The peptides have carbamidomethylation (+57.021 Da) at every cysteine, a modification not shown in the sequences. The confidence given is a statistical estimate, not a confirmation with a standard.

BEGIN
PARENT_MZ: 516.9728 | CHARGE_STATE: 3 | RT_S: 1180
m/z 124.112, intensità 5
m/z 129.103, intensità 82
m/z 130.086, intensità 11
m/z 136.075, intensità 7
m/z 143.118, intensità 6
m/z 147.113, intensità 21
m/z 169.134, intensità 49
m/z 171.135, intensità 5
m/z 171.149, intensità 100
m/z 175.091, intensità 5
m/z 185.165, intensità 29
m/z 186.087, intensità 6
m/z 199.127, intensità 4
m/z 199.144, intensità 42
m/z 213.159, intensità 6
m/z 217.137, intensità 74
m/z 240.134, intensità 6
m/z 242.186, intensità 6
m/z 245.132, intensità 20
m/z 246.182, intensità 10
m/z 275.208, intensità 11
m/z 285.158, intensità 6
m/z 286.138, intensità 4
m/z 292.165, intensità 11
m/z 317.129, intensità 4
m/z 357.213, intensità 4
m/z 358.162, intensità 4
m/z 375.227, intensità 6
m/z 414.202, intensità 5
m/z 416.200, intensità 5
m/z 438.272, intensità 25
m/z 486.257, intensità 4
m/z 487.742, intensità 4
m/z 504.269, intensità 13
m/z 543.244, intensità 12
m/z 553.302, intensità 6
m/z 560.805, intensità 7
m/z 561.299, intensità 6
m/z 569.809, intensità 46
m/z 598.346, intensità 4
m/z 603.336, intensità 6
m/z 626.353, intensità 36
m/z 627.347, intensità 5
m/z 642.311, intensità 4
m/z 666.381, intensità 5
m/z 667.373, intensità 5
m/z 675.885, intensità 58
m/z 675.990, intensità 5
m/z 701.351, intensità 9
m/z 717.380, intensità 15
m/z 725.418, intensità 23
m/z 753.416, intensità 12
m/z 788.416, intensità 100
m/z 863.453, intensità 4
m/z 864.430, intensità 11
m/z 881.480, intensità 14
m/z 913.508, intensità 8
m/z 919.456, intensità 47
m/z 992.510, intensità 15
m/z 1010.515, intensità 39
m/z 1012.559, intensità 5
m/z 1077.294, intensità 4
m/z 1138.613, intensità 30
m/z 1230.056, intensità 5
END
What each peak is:
* 147.11 = y1
* 275.21 = y2
* 438.27 = y3
* 553.30 = y4
* 666.38 = y5
* 753.42 = y6
* 881.48 = y7
* 1010.52 = y8
* 1138.61 = y9
* 569.81 = y9++
* 626.35 = y10++
* 675.89 = y11++
* 725.42 = y12++
* 199.14 = b2
* 129.10 = y1-H2O
* 130.09 = y1-NH3
* 992.51 = y8-H2O
* 560.81 = y9-H2O++
* 561.30 = y9-NH3++
* 667.37 = y11-NH3++
* 171.15 = a2
* 185.17 = internal VI-CO
* 213.16 = internal VI
* 242.19 = internal IK
* 292.17 = internal YK
* 136.08 = Imm-Y
Sequence: VVVIKEQSLDYKK, 99%
Molecular formula: C71H121N17O21
Mass error: +2.8 ppm
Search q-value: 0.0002
From protein: Phosphoenolpyruvate-protein phosphotransferase (ptsP, B0MJA7)
Location: 16-28
Protein's organism: Anaerostipes caccae
Neutral mass: 1547.897 Da
Residues the ladder does not order: none

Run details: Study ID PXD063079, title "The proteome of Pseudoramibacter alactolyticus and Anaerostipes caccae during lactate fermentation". The study's record names Anaerostipes caccae and Pseudoramibacter alactolyticus. Digestion was done with trypsin. Acquisition: HCD on Q Exactive.